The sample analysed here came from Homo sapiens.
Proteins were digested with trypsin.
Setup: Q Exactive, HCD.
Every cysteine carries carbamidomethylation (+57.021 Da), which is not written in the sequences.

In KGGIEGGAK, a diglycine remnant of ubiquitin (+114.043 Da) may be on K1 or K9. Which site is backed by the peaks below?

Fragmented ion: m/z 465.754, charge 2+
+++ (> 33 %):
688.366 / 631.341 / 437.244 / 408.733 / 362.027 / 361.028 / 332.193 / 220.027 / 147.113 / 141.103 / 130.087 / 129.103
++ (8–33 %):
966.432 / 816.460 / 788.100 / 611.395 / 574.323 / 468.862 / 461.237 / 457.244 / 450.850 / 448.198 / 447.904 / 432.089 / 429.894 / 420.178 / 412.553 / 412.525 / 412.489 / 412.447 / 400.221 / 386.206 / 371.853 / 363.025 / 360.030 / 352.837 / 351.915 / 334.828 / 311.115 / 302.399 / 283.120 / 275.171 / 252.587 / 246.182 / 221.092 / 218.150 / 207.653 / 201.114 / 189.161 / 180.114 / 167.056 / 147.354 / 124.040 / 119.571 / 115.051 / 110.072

The site is K1: K[GG]GGIEGGAK. Compatible with y1 at 147.113, y5 at 461.237 and y7 at 631.341: K1. Not compatible: K9.

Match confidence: 0.99
Matched peaks: y1-18 = 129.103 | y1-17 = 130.087 | y1 = 147.113 | y2 = 218.150 | y3 = 275.171 | y4 = 332.193 | precursor-17^2 = 457.244 | y5 = 461.237 | y6 = 574.323 | y7 = 631.341 | y8 = 688.366